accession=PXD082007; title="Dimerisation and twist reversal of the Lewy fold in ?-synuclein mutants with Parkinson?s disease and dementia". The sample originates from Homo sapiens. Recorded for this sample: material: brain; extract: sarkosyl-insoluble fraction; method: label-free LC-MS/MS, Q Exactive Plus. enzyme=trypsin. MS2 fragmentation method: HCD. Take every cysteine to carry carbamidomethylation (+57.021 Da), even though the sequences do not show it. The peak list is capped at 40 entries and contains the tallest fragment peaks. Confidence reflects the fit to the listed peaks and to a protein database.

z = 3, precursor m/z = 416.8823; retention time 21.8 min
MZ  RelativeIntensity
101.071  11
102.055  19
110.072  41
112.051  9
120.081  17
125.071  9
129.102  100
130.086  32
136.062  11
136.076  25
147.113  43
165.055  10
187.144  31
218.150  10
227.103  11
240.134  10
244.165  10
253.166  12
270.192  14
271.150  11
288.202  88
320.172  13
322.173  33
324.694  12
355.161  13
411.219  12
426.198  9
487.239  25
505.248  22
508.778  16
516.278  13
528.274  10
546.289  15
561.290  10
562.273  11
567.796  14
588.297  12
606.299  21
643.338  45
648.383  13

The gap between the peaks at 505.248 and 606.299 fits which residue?
Gap of 101.051 observed, consistent with residue mass 101.048 for threonine (T).

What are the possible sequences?
#1 NRFSTPEQAAK (99%)

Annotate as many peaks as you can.
mz,ion
129.10,y(1)-H2O
643.34,y(6)
147.11,y(1)
322.17,y(6)++
130.09,y(1)-NH3
487.24,b(4)-H2O
505.25,b(4)
606.30,b(5)
102.06,imm. E
120.08,imm. F
546.29,y(5)
567.80,y(10)++
355.16,int PEQ
588.30,b(5)-H2O
271.15,b(2)
101.07,imm. Q
218.15,y(2)
528.27,y(5)-H2O
426.20,int PEQA

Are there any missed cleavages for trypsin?
Cleavage was missed after R2, for a total of 1.

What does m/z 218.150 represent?
At m/z 218.150: y(2), corresponding to the last 2 residues (AK), charge 1+.